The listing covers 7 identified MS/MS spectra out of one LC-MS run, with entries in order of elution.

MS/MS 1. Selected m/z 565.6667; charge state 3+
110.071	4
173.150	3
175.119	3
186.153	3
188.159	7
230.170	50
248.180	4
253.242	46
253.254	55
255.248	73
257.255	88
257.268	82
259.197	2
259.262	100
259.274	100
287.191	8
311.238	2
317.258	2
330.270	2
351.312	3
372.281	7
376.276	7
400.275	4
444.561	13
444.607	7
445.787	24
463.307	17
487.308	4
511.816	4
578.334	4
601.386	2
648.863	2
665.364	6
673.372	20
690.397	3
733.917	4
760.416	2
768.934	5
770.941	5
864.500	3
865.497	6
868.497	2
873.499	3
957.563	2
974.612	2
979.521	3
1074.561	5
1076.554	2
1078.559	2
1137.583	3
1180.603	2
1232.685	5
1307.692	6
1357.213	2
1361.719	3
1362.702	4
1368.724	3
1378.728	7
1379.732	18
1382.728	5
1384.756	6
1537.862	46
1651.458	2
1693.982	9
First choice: (+229.16)-GLSADK(+229.16)SDSK(+229.16)
Certainty: 0.90
Other candidates: -
Formula: C64[13C]12H130N15[15N]3O24
Matched intensity: 15%
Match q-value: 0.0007
Taxon: Mytilus galloprovincialis
Annotated peaks: whole tag at 230.170, a1 at 259.197, b1 at 287.191, a2 at 372.281, y1 at 376.276, b2 at 400.275, y2 at 463.307, b3 at 487.308, y5++ at 511.816, y3 at 578.334, y4 at 665.364, b5 at 673.372, b8 at 1232.685

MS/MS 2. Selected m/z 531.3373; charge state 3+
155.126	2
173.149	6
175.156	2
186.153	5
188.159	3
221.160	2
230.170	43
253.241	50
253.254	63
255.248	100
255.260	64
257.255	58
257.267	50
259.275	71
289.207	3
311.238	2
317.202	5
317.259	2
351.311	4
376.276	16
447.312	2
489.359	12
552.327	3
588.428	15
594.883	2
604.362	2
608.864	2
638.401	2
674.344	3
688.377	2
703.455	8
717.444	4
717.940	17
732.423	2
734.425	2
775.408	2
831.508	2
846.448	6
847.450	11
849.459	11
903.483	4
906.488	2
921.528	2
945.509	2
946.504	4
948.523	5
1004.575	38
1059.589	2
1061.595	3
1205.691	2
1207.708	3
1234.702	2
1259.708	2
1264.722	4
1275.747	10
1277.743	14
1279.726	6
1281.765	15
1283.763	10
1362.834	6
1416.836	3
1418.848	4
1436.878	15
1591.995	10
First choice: (+229.16)-SSK(+229.16)QDVIK(+229.16)
Certainty: 0.90
Other candidates: -
Formula: C62[13C]12H129N14[15N]3O20
Matched intensity: 19%
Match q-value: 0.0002
Taxon: Mytilus galloprovincialis
Annotated peaks: whole tag at 230.170, a1 at 289.207, b1 at 317.202, y1 at 376.276, y2 at 489.359, b6++ at 552.327, y3 at 588.428, y6++ at 594.883, b7++ at 608.864, y7++ at 638.401, y4 at 703.455, y5 at 831.508, b5 at 1004.575, p at 1591.995

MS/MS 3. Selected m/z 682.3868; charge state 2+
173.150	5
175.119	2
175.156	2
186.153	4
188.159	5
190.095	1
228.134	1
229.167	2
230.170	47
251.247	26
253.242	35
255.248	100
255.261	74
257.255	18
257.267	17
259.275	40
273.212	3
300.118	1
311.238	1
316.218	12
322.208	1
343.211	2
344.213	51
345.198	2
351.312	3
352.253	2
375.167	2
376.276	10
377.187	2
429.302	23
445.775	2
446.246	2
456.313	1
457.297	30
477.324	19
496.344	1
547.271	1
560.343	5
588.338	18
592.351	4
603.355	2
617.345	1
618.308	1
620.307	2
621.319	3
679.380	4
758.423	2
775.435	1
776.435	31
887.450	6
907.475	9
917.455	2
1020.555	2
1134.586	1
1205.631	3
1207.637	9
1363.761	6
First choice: (+229.16)-NIMPSDTK(+229.16)
Certainty: 0.99
Other candidates: -
Formula: C53[13C]8H104N12[15N]2O18S
Matched intensity: 42%
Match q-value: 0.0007
Taxon: Mytilus galloprovincialis
Annotated peaks: whole tag at 230.170, internal PSD at 300.118, a1 at 316.218, b1 at 344.213, y1 at 376.276, a2 at 429.302, b2 at 457.297, y2 at 477.324, a3 at 560.343, b3 at 588.338, y3 at 592.351, y4 at 679.380, y5-H2O at 758.423, y5 at 776.435, b6 at 887.450, y6 at 907.475, y7 at 1020.555, p at 1363.761

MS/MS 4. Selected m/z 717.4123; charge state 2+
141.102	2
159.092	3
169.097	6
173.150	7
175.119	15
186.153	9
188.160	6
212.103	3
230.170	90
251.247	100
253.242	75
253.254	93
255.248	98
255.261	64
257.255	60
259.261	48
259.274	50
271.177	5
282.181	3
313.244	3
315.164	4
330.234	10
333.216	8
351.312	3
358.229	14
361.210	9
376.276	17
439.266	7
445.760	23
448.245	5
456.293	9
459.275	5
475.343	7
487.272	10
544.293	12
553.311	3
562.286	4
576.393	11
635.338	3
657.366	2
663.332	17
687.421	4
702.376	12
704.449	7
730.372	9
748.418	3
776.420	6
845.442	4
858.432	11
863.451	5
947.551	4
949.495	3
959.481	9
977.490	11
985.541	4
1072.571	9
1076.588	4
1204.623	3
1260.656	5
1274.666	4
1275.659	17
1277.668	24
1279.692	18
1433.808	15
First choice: (+229.16)-QEGWQTVK(+229.16)
Certainty: 0.90
Other candidates: -
Formula: C59[13C]8H106N14[15N]2O18
Matched intensity: 23%
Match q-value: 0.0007
Taxon: Mytilus galloprovincialis
Annotated peaks: W immonium at 159.092, whole tag at 230.170, a1 at 330.234, b1 at 358.229, y1 at 376.276, a2 at 459.275, y2 at 475.343, b2 at 487.272, b3 at 544.293, y3 at 576.393, y4-NH3 at 687.421, a4 at 702.376, y4 at 704.449, b4 at 730.372, b5 at 858.432, y6 at 947.551, b6 at 959.481, y7 at 1076.588, p at 1433.808

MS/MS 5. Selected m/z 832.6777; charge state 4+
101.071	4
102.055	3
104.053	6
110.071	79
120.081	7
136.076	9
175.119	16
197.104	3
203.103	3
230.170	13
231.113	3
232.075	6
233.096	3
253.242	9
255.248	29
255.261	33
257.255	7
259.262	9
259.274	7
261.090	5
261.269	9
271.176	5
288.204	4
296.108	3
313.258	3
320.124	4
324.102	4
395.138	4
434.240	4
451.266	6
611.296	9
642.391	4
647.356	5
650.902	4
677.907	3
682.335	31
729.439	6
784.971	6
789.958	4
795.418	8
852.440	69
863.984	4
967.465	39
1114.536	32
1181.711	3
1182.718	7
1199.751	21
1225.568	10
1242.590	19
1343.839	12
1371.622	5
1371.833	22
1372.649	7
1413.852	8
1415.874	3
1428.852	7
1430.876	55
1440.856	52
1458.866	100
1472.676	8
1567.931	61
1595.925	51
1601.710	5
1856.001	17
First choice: (+229.16)-K(+229.16)VLREDTASHMETEQFDGIAC(+57.02)YLR
Certainty: 0.99
Other candidates: -
Formula: C138[13C]8H233N37[15N]2O45S2
Matched intensity: 84%
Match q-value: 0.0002
Taxon: Mytilus galloprovincialis
Annotated peaks: Q immonium at 101.071, E immonium at 102.055, M immonium at 104.053, H immonium at 110.071, F immonium at 120.081, Y immonium at 136.076, y1 at 175.119, whole tag at 230.170, internal AC(+57.02) at 232.075, internal ME-CO at 233.096, internal ME at 261.090, y2-NH3 at 271.176, y2 at 288.204, internal C(+57.02)Y-CO at 296.108, internal FDG at 320.124, internal C(+57.02)Y at 324.102, internal AC(+57.02)Y at 395.138, y3-NH3 at 434.240, y3 at 451.266, y4 at 611.296, b7-NH3++ at 642.391, b7++ at 650.902, b8-NH3++ at 677.907, y5 at 682.335, b10-NH3++ at 789.958, y6 at 795.418, y7 at 852.440, b11++ at 863.984, y8 at 967.465, y9 at 1114.536, b6-NH3 at 1182.718, b6 at 1199.751, y10-NH3 at 1225.568, y10 at 1242.590, a8 at 1343.839, y11 at 1371.622, b8 at 1371.833, a9 at 1430.876, b9-H2O at 1440.856, b9 at 1458.866, y12 at 1472.676, a10 at 1567.931, b10 at 1595.925, y13 at 1601.710, b12 at 1856.001

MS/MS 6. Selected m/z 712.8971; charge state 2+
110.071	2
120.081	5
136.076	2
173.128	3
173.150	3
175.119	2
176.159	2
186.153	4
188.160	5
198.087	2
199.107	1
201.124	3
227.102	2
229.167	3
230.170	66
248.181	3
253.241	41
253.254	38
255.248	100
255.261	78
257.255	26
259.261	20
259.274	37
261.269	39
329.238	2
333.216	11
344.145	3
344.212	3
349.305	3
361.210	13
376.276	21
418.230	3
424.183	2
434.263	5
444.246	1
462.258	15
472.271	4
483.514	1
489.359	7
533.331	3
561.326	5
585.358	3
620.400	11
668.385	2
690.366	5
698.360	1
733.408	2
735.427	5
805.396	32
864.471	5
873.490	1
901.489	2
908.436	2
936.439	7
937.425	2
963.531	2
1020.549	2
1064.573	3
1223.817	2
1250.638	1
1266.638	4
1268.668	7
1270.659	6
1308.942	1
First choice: (+229.16)-MTVEDMIK(+229.16)
Certainty: 0.99
Other candidates: -
Formula: C56[13C]8H111N11[15N]2O18S2
Matched intensity: 32%
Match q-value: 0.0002
Taxon: Mytilus galloprovincialis
Annotated peaks: whole tag at 230.170, a1 at 333.216, internal VED at 344.145, b1 at 361.210, y1 at 376.276, a2 at 434.263, b2-H2O at 444.246, b2 at 462.258, y2 at 489.359, a3 at 533.331, b3 at 561.326, y3 at 620.400, b4 at 690.366, y4 at 735.427, b5 at 805.396, y5 at 864.471, a6 at 908.436, b6 at 936.439, y6 at 963.531

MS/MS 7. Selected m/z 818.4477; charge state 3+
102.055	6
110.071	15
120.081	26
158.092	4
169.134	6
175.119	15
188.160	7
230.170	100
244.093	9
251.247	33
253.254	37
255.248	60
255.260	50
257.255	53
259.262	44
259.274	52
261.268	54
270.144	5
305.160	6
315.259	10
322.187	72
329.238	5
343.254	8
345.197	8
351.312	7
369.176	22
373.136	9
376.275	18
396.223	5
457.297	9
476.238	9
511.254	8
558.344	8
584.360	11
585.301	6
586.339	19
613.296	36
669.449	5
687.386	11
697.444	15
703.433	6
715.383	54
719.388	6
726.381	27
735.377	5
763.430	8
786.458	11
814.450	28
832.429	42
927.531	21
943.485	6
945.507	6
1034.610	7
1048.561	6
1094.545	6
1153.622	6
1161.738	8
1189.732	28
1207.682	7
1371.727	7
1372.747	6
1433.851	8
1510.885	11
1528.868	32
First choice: (+229.16)-DMHIPVGDLVVGDIC(+57.02)QVK(+229.16)
Certainty: 0.90
Other candidates: -
Formula: C102[13C]8H183N25[15N]2O31S2
Matched intensity: 19%
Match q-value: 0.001
Taxon: Mytilus galloprovincialis
Annotated peaks: H immonium at 110.071, whole tag at 230.170, b1 at 345.197, y1 at 376.275, b2 at 476.238, a3 at 585.301, b3 at 613.296, b4 at 726.381, y4 at 763.430, y7 at 1048.561, b8 at 1094.545
Looks chimeric with: (+229.16)-LNEEVLPEK(+229.16)IPGLQDFR (3+), giving y1 at 175.119, y2 at 322.187, b2 at 457.297, b3 at 586.339, b4 at 715.383, y6 at 735.377, b5 at 814.450, y7 at 832.429, b6 at 927.531, b8 at 1153.622, b9 at 1510.885, y11 at 1528.868

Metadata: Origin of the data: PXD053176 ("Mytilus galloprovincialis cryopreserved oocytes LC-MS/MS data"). Sample from Mytilus galloprovincialis. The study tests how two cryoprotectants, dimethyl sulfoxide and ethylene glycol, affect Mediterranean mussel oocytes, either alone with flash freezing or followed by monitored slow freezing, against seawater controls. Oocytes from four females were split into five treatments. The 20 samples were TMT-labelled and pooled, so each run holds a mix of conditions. Conditions of this sample: material: oocytes; multiplexed conditions: seawater control, DMSO 1.5 M, ethylene glycol 1.5 M, each cryoprotectant with flash freezing or monitored slow freezing; fraction: 5. The protease here was trypsin. Acquisition instrument: LTQ Orbitrap Elite.